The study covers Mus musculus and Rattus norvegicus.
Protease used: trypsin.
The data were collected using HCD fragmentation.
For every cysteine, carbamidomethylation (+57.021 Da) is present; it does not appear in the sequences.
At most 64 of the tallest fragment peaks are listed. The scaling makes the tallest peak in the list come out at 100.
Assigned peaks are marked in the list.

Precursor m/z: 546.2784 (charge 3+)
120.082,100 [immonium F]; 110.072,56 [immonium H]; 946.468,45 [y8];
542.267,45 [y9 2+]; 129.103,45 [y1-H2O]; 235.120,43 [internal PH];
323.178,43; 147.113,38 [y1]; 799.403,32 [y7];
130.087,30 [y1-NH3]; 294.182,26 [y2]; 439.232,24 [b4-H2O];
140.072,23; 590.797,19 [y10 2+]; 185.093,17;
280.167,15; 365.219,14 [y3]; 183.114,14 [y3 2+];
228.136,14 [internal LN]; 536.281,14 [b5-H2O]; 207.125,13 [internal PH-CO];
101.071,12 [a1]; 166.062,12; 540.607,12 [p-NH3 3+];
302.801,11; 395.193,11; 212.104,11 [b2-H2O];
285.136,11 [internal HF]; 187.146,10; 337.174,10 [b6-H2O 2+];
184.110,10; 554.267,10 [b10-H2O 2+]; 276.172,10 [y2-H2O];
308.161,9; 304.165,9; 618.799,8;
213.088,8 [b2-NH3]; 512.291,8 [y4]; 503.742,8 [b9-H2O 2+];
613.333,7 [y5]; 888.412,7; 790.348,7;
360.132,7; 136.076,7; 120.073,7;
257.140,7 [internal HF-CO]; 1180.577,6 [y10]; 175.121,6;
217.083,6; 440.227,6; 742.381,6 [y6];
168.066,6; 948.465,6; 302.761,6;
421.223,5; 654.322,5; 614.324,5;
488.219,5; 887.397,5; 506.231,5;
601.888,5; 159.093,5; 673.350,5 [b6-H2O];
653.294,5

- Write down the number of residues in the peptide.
  Its length is 14 residues.

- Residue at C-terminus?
  Lysine, symbol K.

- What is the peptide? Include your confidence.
  QTLNPHFGETFAFK
Certainty: almost certain
Could also be: none

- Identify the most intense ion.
  The peak at m/z 120.082 comes from immonium F, that is, the immonium ion of phenylalanine.

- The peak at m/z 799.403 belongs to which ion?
  The ion y7 accounts for m/z 799.403: the last 7 residues (GETFAFK), charge 1+.